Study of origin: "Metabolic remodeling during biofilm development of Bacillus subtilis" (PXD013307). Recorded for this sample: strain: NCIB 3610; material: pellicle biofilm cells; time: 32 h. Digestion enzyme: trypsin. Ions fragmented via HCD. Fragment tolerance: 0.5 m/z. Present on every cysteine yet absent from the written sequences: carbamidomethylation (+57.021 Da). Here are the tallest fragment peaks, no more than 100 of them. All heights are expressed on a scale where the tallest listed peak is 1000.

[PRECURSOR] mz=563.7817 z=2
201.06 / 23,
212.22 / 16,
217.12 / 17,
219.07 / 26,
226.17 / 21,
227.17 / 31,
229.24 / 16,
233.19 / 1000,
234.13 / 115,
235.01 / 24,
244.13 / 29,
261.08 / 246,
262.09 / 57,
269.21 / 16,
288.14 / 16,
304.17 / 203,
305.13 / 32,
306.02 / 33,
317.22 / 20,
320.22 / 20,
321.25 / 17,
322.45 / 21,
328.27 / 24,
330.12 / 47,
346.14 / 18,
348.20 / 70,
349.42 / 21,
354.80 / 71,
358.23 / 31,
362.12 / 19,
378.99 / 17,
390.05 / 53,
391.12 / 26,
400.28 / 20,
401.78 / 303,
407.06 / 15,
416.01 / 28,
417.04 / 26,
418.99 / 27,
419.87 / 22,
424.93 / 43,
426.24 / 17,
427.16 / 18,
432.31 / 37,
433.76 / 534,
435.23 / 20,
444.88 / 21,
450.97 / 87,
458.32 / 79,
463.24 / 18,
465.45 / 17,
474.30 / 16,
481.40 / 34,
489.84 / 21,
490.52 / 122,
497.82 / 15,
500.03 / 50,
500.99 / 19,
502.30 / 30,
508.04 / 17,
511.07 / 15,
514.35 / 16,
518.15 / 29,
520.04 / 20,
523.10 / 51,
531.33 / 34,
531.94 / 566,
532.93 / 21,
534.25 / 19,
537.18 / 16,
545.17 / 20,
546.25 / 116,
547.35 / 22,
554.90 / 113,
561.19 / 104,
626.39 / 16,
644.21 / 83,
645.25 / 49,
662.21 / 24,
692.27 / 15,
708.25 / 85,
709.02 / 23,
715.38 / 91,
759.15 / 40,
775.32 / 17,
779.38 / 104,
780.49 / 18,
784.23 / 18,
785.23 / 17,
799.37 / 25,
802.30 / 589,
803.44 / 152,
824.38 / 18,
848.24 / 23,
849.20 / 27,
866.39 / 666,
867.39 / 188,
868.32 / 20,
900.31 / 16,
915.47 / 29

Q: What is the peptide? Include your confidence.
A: FISAM[+15.9949]KEER
Confidence: 99%
Runners-up: none

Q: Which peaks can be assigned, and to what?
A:
304.17	y_2
561.19	y_4
708.25	y_5
779.38	y_6
866.39	y_7
433.76	y_7^2+
490.52	y_8^2+
261.08	b_2
348.20	b_3
330.12	b_3-H2O
233.19	a_2
554.90	parent-H2O^2+
780.49	y_6 M+1
867.39	y_7 M+1

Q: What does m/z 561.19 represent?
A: Peak at m/z 561.19, assigned y_4: the last 4 residues (KEER), charge 1+.